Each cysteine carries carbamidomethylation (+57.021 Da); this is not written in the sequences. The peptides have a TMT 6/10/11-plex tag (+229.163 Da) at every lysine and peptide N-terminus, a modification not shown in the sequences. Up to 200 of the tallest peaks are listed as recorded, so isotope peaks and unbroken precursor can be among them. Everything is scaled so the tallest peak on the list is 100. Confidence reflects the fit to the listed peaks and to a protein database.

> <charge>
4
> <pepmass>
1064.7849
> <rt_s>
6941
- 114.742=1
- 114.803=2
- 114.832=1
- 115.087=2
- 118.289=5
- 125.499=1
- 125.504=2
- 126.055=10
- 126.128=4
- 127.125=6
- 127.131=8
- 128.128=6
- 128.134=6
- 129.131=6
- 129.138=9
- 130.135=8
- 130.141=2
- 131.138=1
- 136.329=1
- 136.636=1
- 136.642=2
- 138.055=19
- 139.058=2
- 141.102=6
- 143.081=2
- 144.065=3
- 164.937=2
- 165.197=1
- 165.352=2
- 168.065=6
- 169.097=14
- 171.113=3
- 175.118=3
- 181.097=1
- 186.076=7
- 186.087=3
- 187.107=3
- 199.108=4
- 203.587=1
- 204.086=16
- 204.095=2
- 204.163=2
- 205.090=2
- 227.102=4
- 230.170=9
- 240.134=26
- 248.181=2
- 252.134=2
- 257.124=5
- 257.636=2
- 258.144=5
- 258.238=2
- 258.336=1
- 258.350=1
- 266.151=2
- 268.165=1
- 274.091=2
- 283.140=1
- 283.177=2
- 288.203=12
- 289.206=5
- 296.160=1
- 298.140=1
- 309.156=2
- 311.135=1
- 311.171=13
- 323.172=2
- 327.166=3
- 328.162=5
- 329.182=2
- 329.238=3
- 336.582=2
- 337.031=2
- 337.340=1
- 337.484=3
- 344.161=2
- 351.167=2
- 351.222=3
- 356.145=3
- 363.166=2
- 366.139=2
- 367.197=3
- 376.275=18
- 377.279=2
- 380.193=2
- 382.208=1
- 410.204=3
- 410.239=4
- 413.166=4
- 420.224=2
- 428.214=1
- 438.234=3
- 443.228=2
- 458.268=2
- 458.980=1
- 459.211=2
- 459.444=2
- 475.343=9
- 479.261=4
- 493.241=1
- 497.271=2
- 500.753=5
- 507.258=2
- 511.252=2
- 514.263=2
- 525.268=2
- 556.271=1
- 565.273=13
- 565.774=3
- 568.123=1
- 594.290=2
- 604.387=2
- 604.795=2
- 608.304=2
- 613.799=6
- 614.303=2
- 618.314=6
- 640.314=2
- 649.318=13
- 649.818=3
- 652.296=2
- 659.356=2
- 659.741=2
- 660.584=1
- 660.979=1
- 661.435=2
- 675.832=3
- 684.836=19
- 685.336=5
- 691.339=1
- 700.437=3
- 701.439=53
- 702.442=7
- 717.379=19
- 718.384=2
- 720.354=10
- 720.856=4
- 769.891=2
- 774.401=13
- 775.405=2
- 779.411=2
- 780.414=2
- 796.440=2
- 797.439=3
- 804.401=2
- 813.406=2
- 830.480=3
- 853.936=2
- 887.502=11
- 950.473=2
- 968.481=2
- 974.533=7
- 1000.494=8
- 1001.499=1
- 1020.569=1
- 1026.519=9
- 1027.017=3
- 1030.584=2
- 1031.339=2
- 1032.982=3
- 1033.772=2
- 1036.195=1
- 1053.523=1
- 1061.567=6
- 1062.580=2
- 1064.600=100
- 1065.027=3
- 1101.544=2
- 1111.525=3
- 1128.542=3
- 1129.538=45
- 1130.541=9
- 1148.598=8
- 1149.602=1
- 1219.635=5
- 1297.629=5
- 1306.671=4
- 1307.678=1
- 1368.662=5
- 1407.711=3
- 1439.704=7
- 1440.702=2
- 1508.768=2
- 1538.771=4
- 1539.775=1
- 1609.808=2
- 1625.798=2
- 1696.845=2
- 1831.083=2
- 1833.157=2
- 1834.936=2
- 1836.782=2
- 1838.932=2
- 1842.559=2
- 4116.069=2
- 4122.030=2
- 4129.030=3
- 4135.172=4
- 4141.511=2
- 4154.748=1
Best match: VCEVGPEEPAAAVSVAANAAPTPAASTTTSASSSGEPEVK
Estimated confidence: confident
Molecular formula: C174[13C]8H297N45[15N]2O67S
Theoretical neutral mass: 4255.1208 Da
Error: -2.4 ppm
Intensity explained: 52%
Cleavages seen: 28 of 39
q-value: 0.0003
Taxon: Mus musculus
Observed mass: 4255.110 Da
Assigned peaks:
376.275	y1
475.343	y2
604.387	y3
701.439	y4
351.222	y4²⁺
830.480	y5
887.502	y6
974.533	y7
1061.567	y8
1148.598	y9
1219.635	y10
1306.671	y11
1407.711	y12
1508.768	y13
1609.808	y14
1696.845	y15
1838.932	y17
968.481	y18²⁺
329.238	b1
618.314	b3
717.379	b4
774.401	b5
1000.494	b7
1129.538	b8
1297.629	b10
1368.662	b11
1439.704	b12
1538.771	b13
1625.798	b14
479.261	y7-NH3²⁺
1111.525	b8-H2O
1101.544	a8
115.087	internal-AA-CO
141.102	internal-PA-CO
143.081	internal-AA
169.097	internal-PA
171.113	internal-AV
181.097	internal-PT-H2O
186.087	internal-AN
187.107	internal-VS
199.108	internal-PT
227.102	internal-PE
240.134	internal-PAA
257.124	internal-AAN
258.144	internal-AVS
296.160	internal-PTP
298.140	internal-EPA
311.171	internal-PAAA
327.166	internal-PAAS
328.162	internal-AANA
329.182	internal-AAVS
356.145	internal-PEE
367.197	internal-APTP
410.239	internal-PAAAV
413.166	internal-GPEE
428.214	internal-PAAST
438.234	internal-PTPAA
497.271	internal-PAAAVS
525.268	internal-PTPAAS
230.170	tag ion
126.128	reporter ion
127.125	reporter ion
127.131	reporter ion
128.128	reporter ion
128.134	reporter ion
129.131	reporter ion
129.138	reporter ion
130.135	reporter ion
130.141	reporter ion
131.138	reporter ion
377.279	y1 13C
702.442	y4 13C
718.384	b4 13C
775.405	b5 13C
1001.499	b7 13C
1062.580	y8 13C
1130.541	b8 13C
1149.602	y9 13C
1307.678	y11 13C
1440.702	b12 13C
1539.775	b13 13C

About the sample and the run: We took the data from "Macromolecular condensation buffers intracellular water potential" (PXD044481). The sample under study is from Mus musculus. Enzymatic digestion was performed using trypsin. Mass spectrometer Q Exactive, fragmentation HCD.